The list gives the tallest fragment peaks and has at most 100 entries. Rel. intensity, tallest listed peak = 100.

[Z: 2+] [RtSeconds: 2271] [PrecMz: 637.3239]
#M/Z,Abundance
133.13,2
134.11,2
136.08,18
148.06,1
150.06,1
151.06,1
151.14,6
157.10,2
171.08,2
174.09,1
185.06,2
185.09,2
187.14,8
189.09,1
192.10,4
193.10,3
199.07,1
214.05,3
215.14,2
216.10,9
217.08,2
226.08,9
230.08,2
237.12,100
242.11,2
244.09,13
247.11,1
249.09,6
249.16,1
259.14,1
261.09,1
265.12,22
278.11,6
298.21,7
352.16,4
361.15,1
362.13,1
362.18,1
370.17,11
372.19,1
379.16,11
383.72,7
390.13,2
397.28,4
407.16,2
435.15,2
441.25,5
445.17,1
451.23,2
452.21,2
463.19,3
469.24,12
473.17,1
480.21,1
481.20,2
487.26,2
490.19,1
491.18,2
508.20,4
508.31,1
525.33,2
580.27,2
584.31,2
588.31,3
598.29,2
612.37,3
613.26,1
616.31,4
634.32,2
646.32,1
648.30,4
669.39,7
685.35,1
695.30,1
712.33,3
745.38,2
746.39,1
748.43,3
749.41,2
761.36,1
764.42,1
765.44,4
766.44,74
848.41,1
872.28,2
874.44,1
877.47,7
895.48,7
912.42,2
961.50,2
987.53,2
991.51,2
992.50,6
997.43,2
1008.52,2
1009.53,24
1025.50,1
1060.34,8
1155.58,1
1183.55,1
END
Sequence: TYNEPGSQVFK(+4)
Certainty: secure
Calculated mass: 1272.6288 Da | Mass error: +3.5 ppm | Share of listed intensity explained: 74% | Backbone bonds with an ion: 9 of 10 | From protein: Protein polybromo-1 (PBRM1, Q86U86) | Measured neutral mass: 1272.633 Da | Order taken from the database: T1-Y2
Assigned peaks: 151.14 y1; 298.21 y2; 397.28 y3; 525.33 y4; 612.37 y5; 669.39 y6; 766.44 y7; 383.72 y7 2+; 895.48 y8; 1009.53 y9; 265.12 b2; 379.16 b3; 508.20 b4; 133.13 y1-H2O; 134.11 y1-NH3; 508.31 y4-NH3; 748.43 y7-H2O; 749.41 y7-NH3; 877.47 y8-H2O; 992.50 y9-NH3; 247.11 b2-H2O; 361.15 b3-H2O; 362.13 b3-NH3; 490.19 b4-H2O; 491.18 b4-NH3; 237.12 a2; 480.21 a4; 216.10 internal-SQ; 226.08 internal-NE-H2O; 242.11 internal-PGS; 244.09 internal-NE; 278.11 internal-YN; 370.17 internal-PGSQ; 372.19 internal-GSQV; 407.16 internal-YNE; 469.24 internal-PGSQV; 616.31 internal-PGSQVF; 136.08 Y immonium

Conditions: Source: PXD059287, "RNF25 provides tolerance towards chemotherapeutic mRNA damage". The biological source of the sample is Homo sapiens. Experimental condition: strain: HAP1; material: cells; dose: 5 µM; time: 4 hours; extract: diGly (ubiquitin remnant) peptide enrichment. Digestion was done with trypsin. Acquired on Q Exactive Plus with HCD.